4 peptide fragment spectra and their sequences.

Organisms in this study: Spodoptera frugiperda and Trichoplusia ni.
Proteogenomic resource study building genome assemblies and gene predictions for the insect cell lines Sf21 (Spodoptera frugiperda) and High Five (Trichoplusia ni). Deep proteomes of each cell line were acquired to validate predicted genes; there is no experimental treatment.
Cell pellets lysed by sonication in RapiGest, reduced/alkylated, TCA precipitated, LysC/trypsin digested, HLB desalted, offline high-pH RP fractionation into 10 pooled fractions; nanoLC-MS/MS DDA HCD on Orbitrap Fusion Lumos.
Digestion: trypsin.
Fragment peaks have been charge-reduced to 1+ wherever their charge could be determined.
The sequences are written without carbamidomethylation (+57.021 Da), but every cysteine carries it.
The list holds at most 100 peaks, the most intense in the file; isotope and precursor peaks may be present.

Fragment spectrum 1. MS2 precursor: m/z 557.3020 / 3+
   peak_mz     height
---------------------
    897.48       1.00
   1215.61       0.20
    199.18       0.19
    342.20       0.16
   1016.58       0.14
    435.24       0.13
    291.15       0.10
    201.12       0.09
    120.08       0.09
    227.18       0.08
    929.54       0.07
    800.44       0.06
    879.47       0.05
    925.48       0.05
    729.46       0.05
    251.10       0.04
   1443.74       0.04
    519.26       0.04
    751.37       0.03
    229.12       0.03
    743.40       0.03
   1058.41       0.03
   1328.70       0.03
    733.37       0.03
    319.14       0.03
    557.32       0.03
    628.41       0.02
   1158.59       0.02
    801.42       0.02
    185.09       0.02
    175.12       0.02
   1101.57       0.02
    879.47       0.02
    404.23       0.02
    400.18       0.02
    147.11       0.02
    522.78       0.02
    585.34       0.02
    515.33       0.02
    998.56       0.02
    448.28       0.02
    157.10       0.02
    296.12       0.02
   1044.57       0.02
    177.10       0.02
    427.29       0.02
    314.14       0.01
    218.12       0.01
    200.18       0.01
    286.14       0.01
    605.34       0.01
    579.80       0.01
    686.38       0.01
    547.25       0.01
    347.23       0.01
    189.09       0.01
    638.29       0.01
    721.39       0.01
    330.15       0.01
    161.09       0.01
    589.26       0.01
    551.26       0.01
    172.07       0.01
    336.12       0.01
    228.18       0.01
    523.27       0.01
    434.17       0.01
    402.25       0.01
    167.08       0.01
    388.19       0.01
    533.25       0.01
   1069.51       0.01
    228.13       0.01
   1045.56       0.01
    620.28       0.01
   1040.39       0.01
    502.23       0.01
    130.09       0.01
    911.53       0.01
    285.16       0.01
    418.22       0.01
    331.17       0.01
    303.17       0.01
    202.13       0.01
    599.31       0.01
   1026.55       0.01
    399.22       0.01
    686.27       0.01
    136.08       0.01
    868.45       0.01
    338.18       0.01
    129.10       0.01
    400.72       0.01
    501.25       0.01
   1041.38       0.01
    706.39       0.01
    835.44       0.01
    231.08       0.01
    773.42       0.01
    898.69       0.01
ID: LLDIGGGFPGGTHTSIK [near certain, 99%]
Bond coverage: 14 of 16 | Protein: ornithine decarboxylase (LOC113494295, A0A7E5VJA7) | Stretches of unproven order: S15-I16
Explained peaks: y1 at 147.11 | y3 at 347.23 | y4 at 448.28 | y5 at 585.34 | y6 at 686.38 | y7 at 743.40 | y8++ at 400.72 | y9 at 897.48 | y10++ at 522.78 | y11 at 1101.57 | y12 at 1158.59 | y12++ at 579.80 | y13 at 1215.61 | y14 at 1328.70 | y15 at 1443.74 | b2 at 227.18 | b3 at 342.20 | b8 at 773.42 | y1-H2O at 129.10 | y1-NH3 at 130.09 | y9-H2O at 879.47 | y10-H2O at 1026.55 | y13-H2O++ at 599.31 | a2 at 199.18 | internal-TS-CO at 161.09 | internal-GGG at 172.07 | internal-TS at 189.09 | internal-SI at 201.12 | internal-IGG at 228.13 | internal-LD at 229.12 | internal-IGGG at 285.16 | internal-DIG at 286.14 | internal-GGGF at 319.14 | internal-LDIG at 399.22 | internal-PGGTHT at 551.26 | imm. F at 120.08 | a2 13C at 200.18 | internal-SI 13C at 202.13 | b2 13C at 228.18

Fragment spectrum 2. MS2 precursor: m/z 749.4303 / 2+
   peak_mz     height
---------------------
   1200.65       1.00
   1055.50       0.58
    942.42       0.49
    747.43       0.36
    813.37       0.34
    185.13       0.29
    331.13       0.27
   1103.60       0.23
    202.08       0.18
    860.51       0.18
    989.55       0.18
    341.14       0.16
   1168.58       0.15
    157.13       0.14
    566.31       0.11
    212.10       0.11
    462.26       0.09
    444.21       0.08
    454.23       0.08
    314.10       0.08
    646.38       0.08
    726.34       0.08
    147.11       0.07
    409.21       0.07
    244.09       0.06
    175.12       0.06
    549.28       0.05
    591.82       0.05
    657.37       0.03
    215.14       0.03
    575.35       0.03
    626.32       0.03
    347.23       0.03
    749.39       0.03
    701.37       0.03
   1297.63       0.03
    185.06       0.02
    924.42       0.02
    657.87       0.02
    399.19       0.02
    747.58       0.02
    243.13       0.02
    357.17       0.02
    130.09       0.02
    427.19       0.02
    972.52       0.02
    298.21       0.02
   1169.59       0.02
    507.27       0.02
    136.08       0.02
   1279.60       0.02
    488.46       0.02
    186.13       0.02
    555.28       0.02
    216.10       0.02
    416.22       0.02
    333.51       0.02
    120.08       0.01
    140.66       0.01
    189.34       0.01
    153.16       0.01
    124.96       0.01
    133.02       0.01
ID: ALLPNEITAIDTVK [near certain, 99%]
Bond coverage: 11 of 13 | Protein: Coiled-coil domain-containing protein AGAP005037 isoform X1 (LOC113504335, A0A7E5WNY7) | Stretches of unproven order: A1-L2, T12-V13
Explained peaks: y1 at 147.11 | y3 at 347.23 | y4 at 462.26 | y5 at 575.35 | y6 at 646.38 | y7 at 747.43 | y8 at 860.51 | y9 at 989.55 | y10 at 1103.60 | y11 at 1200.65 | y12++ at 657.37 | b2 at 185.13 | b3 at 298.21 | y1-NH3 at 130.09 | y9-NH3 at 972.52 | y11-H2O++ at 591.82 | a2 at 157.13 | internal-PN at 212.10 | internal-IT at 215.14 | internal-NE-CO at 216.10 | internal-EI at 243.13 | internal-NE at 244.09 | internal-PNE at 341.14 | internal-LPNE at 454.23 | internal-PNEIT at 555.28 | internal-PNEITA at 626.32 | b2 13C at 186.13 | y12++ 13C at 657.87

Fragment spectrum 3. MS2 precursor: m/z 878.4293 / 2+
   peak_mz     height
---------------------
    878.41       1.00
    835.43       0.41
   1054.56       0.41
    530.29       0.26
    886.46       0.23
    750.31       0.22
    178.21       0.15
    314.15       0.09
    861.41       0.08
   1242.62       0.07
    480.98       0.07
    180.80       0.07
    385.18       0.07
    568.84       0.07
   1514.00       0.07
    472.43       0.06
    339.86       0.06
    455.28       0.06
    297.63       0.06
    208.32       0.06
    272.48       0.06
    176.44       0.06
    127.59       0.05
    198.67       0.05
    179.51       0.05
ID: NAQAESTPAPSTAPAQSK [very likely, 90%]
Bond coverage: 4 of 17 | Protein: Calcyclin-binding protein (LOC113492383, A0A7E5VBK1) | Stretches of unproven order: N1-Q3, E5-A9, P10-A13, P14-K18
Explained peaks: y5 at 530.29 | y9 at 886.46 | b3 at 314.15 | b4 at 385.18

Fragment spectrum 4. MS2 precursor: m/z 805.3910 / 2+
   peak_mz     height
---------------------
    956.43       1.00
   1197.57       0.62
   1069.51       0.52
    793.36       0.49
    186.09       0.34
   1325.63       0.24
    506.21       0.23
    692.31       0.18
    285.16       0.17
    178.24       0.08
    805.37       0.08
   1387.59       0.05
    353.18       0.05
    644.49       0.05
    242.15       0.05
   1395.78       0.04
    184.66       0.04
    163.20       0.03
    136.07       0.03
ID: ANVQQIYTSVGCNR [near certain, 99%]
Bond coverage: 8 of 13 | Protein: Elongator complex protein 2 (LOC113504443, A0A7E5WQA6) | Stretches of unproven order: A1-N2, S9-V10, G11-R14
Explained peaks: y4 at 506.21 | y6 at 692.31 | y7 at 793.36 | y8 at 956.43 | y9 at 1069.51 | y10 at 1197.57 | y11 at 1325.63 | b2 at 186.09 | b3 at 285.16 | internal-QI at 242.15 | imm. Y at 136.07